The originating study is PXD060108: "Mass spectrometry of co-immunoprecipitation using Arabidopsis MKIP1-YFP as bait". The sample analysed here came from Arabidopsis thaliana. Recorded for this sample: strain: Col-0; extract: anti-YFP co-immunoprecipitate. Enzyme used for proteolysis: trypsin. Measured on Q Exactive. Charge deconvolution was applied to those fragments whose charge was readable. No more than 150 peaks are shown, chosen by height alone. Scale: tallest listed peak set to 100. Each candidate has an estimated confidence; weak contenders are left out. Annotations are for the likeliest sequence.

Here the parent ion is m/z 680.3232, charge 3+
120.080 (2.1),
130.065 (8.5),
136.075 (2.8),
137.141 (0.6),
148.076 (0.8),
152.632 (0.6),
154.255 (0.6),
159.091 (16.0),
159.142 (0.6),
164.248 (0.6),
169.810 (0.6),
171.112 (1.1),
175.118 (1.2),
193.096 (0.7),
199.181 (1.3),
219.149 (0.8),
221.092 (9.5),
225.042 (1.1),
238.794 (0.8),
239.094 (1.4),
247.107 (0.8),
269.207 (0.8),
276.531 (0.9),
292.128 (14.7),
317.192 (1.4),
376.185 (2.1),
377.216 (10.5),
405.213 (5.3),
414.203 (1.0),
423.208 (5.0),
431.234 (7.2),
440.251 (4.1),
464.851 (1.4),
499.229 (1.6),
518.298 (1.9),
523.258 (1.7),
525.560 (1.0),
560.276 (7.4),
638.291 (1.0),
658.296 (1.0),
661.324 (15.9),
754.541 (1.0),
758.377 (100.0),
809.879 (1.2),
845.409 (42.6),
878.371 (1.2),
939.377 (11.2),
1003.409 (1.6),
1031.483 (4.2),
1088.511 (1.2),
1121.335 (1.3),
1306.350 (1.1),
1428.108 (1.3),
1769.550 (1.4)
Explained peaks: 175.118 -> y1; 317.192 -> y3; 431.234 -> y4; 560.276 -> y5; 661.324 -> y6; 758.377 -> y7; 845.409 -> y8; 423.208 -> y8++; 1031.483 -> y9; 1088.511 -> y10; 221.092 -> b2; 292.128 -> b3; 405.213 -> b4; 518.298 -> b5; 193.096 -> a2; 377.216 -> a4; 171.112 -> internal-IG; 120.080 -> imm F; 136.075 -> imm Y; 159.091 -> imm W
Likeliest peptide: YGAIIGDFNGWSPTENAAR (near certain)
Modified residues: none
Formula: C91H131N25O29
Precursor error: -3.3 ppm
Intensity explained: 81%
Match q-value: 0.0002
Precursor neutral mass: 2037.948 Da